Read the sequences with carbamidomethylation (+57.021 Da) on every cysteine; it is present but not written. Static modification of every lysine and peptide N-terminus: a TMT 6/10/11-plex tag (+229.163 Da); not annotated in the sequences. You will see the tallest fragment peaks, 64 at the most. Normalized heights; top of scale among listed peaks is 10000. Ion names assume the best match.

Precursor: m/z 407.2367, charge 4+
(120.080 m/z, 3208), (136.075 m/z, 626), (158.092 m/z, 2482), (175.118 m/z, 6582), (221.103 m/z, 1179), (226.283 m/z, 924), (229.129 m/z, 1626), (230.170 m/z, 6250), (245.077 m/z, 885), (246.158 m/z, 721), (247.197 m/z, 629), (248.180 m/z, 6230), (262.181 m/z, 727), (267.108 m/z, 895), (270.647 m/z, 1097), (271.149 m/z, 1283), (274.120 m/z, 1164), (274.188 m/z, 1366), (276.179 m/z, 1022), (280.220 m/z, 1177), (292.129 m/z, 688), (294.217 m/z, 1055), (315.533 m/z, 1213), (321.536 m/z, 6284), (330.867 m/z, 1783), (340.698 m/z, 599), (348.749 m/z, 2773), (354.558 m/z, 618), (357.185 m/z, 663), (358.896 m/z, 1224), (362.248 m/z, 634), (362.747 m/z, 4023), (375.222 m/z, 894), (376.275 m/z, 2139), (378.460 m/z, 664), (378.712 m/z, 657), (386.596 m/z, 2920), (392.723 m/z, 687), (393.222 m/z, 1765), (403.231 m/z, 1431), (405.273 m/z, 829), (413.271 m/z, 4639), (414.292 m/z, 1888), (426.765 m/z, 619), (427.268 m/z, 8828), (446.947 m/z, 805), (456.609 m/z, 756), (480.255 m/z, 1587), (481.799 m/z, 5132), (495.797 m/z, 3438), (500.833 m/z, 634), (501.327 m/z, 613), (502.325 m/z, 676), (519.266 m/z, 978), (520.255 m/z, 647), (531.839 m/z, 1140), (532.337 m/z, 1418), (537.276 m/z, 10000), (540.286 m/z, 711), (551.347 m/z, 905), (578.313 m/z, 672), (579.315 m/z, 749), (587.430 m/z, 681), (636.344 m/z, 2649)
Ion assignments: y1 at 175.12, y2 at 246.16, y3 at 393.22, y4 at 480.26, y5 at 537.28, y6 at 636.34, y9 2+ at 520.26, b1 at 587.43, b1 2+ at 294.22, b2 2+ at 362.75, b3 2+ at 427.27, b4 2+ at 495.80, b4 3+ at 330.87, y1-NH3 at 158.09, y2-NH3 at 229.13, y5-H2O at 519.27, internal-HE at 267.11, internal-GSF-H2O at 274.12, internal-GSF at 292.13, imm. F at 120.08, tag ion at 230.17
Sequence: KHEHVGSFAR
Conf.: secure, 99%
PTMs: only the fixed ones
Elemental formula: C67[13C]8H118N20[15N]2O18
Backbone bonds with an ion: 9 of 9
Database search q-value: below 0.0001
Source protein: Elongin-A (ELOA, Q14241)
Taxon: Homo sapiens
Measured neutral mass: 1624.918 Da
Order not shown by the fragments: none

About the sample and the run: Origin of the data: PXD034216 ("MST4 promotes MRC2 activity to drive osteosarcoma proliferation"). Sample source (organism): Homo sapiens. The sample: strain: SaOS-2; material: osteosarcoma cells; tmt mix: MST4 overexpression and empty vector control, three replicates each. Proteins were cut into peptides with trypsin. Data were collected with HCD fragmentation on Orbitrap Fusion.